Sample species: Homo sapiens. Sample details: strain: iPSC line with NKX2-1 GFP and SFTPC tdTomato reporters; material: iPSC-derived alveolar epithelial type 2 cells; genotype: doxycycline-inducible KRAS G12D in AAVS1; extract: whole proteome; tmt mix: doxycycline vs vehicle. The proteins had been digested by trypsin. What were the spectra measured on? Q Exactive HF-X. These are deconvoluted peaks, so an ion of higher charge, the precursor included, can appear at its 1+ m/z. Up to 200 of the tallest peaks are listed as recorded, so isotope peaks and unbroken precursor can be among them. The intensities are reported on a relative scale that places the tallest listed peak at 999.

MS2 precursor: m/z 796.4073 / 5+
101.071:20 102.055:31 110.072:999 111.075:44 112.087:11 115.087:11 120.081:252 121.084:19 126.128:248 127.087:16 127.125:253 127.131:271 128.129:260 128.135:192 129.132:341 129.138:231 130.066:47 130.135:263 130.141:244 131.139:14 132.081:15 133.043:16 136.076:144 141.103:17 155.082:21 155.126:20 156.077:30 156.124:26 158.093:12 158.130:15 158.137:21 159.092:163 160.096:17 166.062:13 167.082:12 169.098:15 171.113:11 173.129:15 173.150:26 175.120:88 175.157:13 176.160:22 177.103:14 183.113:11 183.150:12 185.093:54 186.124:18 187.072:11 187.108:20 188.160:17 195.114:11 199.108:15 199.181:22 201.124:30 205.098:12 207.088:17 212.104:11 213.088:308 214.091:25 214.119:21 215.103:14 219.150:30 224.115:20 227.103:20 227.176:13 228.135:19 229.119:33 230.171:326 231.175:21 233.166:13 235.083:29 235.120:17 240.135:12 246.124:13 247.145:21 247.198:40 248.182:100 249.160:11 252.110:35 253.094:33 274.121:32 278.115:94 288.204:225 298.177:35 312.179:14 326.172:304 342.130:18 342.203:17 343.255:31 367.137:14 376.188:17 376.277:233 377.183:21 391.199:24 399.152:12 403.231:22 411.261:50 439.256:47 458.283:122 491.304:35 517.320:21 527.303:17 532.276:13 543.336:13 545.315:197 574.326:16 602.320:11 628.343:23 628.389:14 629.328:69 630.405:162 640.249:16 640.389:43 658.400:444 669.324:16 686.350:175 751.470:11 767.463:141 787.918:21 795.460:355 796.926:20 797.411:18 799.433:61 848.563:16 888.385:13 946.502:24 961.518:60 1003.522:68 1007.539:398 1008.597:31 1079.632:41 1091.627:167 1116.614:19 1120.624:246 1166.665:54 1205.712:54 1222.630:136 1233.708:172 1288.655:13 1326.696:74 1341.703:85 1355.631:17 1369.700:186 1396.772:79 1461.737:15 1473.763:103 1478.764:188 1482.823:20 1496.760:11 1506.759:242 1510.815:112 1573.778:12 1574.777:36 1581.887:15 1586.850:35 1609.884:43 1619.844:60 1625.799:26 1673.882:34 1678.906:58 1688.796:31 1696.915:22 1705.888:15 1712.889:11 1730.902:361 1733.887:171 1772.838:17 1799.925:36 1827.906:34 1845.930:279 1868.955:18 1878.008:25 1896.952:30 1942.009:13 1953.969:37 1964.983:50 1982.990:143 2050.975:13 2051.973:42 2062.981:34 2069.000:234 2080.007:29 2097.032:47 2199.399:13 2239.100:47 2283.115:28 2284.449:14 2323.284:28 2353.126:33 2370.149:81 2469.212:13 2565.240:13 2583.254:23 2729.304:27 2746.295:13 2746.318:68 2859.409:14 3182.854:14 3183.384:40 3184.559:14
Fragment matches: 376.277 (y1 +K(tmt)); 491.304 (y2 +D); 848.563 (y3 +K(tmt)); 1008.597 (y4 +C(cam)); 1079.632 (y5 +A); 1166.665 (y6 +S); 1326.696 (y7 +C(cam)); 1473.763 (y8 +F); 1586.850 (y9 +L); 1673.882 (y10 +S); 1730.902 (y11 +G); 343.255 (b1 +(tmt)-L); 458.283 (b2 +D); 545.315 (b3 +S); 658.400 (b4 +L); 1007.539 (b7 +HPD); 1120.624 (b8 +L); 1233.708 (b9 +I); 1396.772 (b10 +Y); 1510.815 (b11 +N); 1609.884 (b12 +V); 1696.915 (b13 +S); 1712.889 (y11-H2O); 1827.906 (y12-NH3); 1964.983 (y13-NH3); 2565.240 (y18-NH3); 527.303 (b3-H2O); 640.389 (b4-H2O); 1678.906 (b13-H2O); 517.320 (a3); 630.405 (a4); 1205.712 (a9); 1482.823 (a11); 1581.887 (a12); 169.098 (internal VS-H2O); 173.129 (internal SL-CO); 183.113 (internal SL-H2O); 185.093 (internal PD-CO); 186.124 (internal NV-CO); 187.108 (internal VS); 199.181 (internal LI-CO); 201.124 (internal SL); 213.088 (internal PD); 214.119 (internal NV); 224.115 (internal NH-CO); 227.176 (internal LI); 229.119 (internal DL); 235.120 (internal HP); 246.124 (internal SW-CO); 252.110 (internal NH); 274.121 (internal SW); 278.115 (internal YN); 326.172 (internal PDL); 342.203 (internal DLI); 377.183 (internal YNV); 391.199 (internal IYN); 439.256 (internal PDLI); 602.320 (internal PDLIY); 110.072 (H immonium); 120.081 (F immonium); 133.043 (C(cam) immonium); 136.076 (Y immonium); 159.092 (W immonium); 230.171 (cleaved tag); 126.128 (reporter); 127.125 (reporter); 127.131 (reporter); 128.129 (reporter); 128.135 (reporter); 129.132 (reporter); 129.138 (reporter); 130.135 (reporter); 130.141 (reporter); 131.139 (reporter); 111.075 (H immonium 13C); 121.084 (F immonium 13C); 160.096 (W immonium 13C); 214.091 (internal PD 13C); 231.175 (cleaved tag 13C)
First choice: (tmt)-LDSLHPDLIYNVSWNHNGSLFC(cam)SAC(cam)K(tmt)DK(tmt) 0.99
Modifications: a TMT 6/10/11-plex tag on the N-terminus, carbamidomethylation on C22, carbamidomethylation on C25, a TMT 6/10/11-plex tag on K26 and a TMT 6/10/11-plex tag on K28; Mass error: -4.3 ppm; Bonds covered: 22 of 27; Protein match: Coronin-1B (CORO1B, Q9BR76); Taxon: Homo sapiens; Precursor neutral mass: 3977.000 Da